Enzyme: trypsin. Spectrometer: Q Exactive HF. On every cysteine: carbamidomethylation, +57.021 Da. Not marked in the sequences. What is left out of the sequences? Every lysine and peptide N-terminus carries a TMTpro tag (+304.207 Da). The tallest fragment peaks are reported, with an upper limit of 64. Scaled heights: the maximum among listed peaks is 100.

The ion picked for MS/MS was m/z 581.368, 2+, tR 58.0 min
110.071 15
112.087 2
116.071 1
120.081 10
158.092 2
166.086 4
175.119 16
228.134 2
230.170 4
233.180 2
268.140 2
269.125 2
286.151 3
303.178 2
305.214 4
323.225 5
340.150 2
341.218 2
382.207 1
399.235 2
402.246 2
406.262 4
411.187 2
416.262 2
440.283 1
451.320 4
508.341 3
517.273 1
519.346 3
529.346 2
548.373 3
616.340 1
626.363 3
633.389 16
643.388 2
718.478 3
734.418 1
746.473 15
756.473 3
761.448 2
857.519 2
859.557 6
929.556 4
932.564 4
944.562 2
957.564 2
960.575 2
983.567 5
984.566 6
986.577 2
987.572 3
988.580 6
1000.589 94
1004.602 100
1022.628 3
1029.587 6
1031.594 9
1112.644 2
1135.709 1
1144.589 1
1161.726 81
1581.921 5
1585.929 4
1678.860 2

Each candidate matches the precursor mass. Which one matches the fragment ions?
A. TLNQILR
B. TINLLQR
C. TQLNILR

B - TINLLQR.

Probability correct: 99%
Peak identities: 112.087 immonium R-NH3; 158.092 y1-NH3; 175.119 y1; 286.151 y2-NH3; 303.178 y2; 305.214 whole tag; 399.235 y3-NH3; 406.262 b1; 416.262 y3; 519.346 b2; 529.346 y4; 626.363 y5-NH3; 633.389 b3; 643.388 y5; 718.478 a4; 746.473 b4; 756.473 y6; 859.557 b5; 1161.726 precursor